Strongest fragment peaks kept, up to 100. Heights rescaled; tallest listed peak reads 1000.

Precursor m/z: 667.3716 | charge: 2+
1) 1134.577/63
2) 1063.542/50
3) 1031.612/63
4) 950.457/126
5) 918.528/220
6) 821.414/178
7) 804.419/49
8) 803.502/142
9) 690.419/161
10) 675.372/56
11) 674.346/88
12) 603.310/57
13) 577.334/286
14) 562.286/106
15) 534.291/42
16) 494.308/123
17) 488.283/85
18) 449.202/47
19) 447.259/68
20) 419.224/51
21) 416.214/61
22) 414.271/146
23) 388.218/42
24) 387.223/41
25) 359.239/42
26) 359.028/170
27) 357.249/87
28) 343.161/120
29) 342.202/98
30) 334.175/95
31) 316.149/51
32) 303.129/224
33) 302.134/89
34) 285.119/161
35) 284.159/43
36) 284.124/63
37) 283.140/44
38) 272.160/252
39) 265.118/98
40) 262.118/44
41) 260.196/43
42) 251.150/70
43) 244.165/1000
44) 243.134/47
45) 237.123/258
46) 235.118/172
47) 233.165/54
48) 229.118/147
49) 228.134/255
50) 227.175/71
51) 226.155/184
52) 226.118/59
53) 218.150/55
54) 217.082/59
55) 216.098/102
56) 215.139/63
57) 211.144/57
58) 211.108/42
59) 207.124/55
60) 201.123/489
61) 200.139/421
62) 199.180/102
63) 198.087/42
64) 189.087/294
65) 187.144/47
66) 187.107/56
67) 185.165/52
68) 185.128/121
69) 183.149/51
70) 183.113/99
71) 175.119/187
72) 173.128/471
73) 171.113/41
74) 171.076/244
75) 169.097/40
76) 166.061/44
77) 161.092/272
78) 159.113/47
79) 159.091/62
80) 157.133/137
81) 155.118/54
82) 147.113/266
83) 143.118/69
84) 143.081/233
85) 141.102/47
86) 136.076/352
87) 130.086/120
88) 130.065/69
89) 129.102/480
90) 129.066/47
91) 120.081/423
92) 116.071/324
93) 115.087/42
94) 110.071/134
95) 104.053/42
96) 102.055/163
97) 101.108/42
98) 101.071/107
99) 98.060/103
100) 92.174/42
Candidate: STNLDLIYGLPK
Reliability: 0.99
Also possible: none in contention
Modified residues: none
Error: -0.2 ppm
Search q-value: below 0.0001
Measured neutral mass: 1332.729 Da
Peak annotations:
ion	m/z
y2	244.17
y1-H2O	129.10
Imm-Y	136.08
b2	189.09
y5	577.33
a2	161.09
y1	147.11
b2-H2O	171.08
b3	303.13
y8	918.53
y2-H2O	226.16
y6	690.42
b3-H2O	285.12
y4	414.27
y7	803.50
int(NLD)	343.16
y1-NH3	130.09
int(LDL)	342.20
int(IYG)	334.18
y3	357.25
int(LIYG)	447.26
y9	1031.61
b4	416.21
Imm-K	101.11
a4	388.22
Likely interfering peptide: SIALEFADEAIR [z=2] - y1 175.12, b2 201.12, b3 272.16, y3 359.24, y4 488.28, y5 603.31, y6 674.35, y7 821.41, y8 950.46, y9 1063.54, y10 1134.58

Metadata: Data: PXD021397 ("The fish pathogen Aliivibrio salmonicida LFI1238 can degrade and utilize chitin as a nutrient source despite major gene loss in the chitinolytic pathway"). Species sampled: Aliivibrio salmonicida LFI1238. Conditions of this sample: strain: LFI1238; medium: minimal medium with 1% beta-chitin as sole carbon source; time: mid-exponential phase. Proteolytic enzyme: trypsin. Run on Q Exactive, fragmented with HCD.